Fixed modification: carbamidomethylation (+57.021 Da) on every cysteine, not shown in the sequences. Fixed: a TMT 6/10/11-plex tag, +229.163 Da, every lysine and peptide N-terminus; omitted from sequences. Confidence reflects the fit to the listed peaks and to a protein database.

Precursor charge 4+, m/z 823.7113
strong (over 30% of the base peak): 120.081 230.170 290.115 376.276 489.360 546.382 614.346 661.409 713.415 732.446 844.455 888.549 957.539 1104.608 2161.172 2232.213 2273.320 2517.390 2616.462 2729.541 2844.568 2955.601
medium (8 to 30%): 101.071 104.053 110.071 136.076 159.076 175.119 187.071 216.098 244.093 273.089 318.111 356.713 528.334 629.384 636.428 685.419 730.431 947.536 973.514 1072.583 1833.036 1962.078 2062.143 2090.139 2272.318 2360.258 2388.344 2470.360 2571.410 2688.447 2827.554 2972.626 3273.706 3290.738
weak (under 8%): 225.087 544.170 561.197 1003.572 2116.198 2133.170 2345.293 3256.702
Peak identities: 101.071 (Imm-Q); 104.053 (Imm-M); 120.081 (Imm-F); 159.076 (internal AN(deam)-CO); 187.071 (internal AN(deam)); 216.098 (internal SQ); 230.170 (tag ion); 244.093 (internal AN(deam)G); 376.276 (y1); 489.360 (y2); 546.382 (y3); 614.346 (b4); 661.409 (y4); 685.419 (a5); 713.415 (b5); 732.446 (y5); 844.455 (b6); 947.536 (y7); 957.539 (b7); 1072.583 (b15-NH3²⁺); 1104.608 (b8); 1833.036 (b12); 1962.078 (b13); 2062.143 (a14); 2090.139 (b14); 2133.170 (a15); 2161.172 (b15); 2232.213 (b16); 2345.293 (b17)
Peptide: AQANVMLFLEEKEQAALSQAN(deam)GIK
Estimated probability: 0.99
Mods: deamidation on N21
Intensity explained: 63%
Backbone bonds with an ion: 16 of 23
Neutral mass: 3290.816 Da
Order not shown by the fragments: A1-N4, L9-K12, S18-Q19

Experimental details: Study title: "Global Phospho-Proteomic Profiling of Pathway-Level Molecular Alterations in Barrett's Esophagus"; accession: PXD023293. Sampled organism(s): Homo sapiens. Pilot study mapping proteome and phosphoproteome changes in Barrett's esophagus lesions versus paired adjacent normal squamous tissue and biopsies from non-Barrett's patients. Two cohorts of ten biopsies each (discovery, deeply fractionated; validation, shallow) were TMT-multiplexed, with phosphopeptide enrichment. Sample conditions: material: esophageal biopsy; multiplexed: Barrett's esophagus, paired adjacent normal and non-Barrett's control biopsies. Proteins were digested with trypsin. The instrument used was Q Exactive HF-X. The peak lists were processed by MaxQuant, which moves fragments of known charge to their 1+ m/z.